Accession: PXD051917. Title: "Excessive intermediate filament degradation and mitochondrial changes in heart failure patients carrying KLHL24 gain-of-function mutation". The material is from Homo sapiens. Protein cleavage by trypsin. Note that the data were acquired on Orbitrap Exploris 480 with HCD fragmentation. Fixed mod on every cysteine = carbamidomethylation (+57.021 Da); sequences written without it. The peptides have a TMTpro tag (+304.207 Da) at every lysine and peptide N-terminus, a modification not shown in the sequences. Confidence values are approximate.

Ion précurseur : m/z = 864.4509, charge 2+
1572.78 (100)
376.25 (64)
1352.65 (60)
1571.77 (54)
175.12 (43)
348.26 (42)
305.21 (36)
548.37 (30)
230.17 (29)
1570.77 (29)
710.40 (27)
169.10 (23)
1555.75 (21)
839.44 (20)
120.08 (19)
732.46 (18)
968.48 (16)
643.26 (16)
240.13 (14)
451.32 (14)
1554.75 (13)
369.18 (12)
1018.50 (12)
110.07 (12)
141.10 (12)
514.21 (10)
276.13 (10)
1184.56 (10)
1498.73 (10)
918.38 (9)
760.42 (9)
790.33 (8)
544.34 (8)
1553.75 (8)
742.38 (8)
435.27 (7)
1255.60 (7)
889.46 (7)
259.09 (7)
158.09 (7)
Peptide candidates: {"APASEEEFQFLR": "secure"}
Mods: only the fixed ones | Monoisotopic mass: 1726.8851 Da | Mass error: +1.2 ppm | Bonds covered: 8 of 11 | Organism: Homo sapiens
Fragment assignments: 376.25 = b1, 1352.65 = y11, 175.12 = y1, 348.26 = a1, 305.21 = whole tag, 710.40 = y5, 169.10 = PA internal, 839.44 = y6, 120.08 = imm F, 968.48 = y7, 643.26 = PASEEE internal, 1018.50 = b7, 141.10 = PA-28 internal, 514.21 = PASEE internal, 276.13 = FQ internal, 1184.56 = y9, 760.42 = b5, 544.34 = b3, 435.27 = y3, 1255.60 = y10, 889.46 = b6, 259.09 = EE internal, 158.09 = y1-17